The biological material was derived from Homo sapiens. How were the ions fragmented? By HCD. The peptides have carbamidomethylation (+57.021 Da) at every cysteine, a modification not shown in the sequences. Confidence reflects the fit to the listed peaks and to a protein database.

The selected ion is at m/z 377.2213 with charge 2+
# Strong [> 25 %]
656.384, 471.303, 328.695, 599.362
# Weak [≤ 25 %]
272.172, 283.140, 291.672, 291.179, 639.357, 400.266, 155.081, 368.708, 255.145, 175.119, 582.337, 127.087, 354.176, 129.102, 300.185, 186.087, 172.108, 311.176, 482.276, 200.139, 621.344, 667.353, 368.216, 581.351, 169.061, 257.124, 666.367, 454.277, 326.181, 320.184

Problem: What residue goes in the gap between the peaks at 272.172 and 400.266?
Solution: Delta = 128.094; match: lysine (K) (residue mass 128.095).

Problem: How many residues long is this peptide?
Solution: It has 7 residues.

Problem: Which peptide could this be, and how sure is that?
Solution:
1. PGQAKPR (secure, 99%)

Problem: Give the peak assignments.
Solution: 127.087 a2, 155.081 b2, 175.119 y1, 186.087 internal GQ, 200.139 internal AK, 255.145 a3, 257.124 internal GQA, 272.172 y2, 283.140 b3, 291.672 y5-NH3++, 300.185 y5++, 320.184 y6-NH3++, 326.181 a4, 328.695 y6++, 354.176 b4, 368.216 parent-H2O++, 368.708 parent-NH3++, 400.266 y3, 454.277 y4-NH3, 471.303 y4, 482.276 b5, 582.337 y5-NH3, 599.362 y5, 639.357 y6-NH3, 656.384 y6

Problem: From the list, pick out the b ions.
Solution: b2, b3, b4 and b5.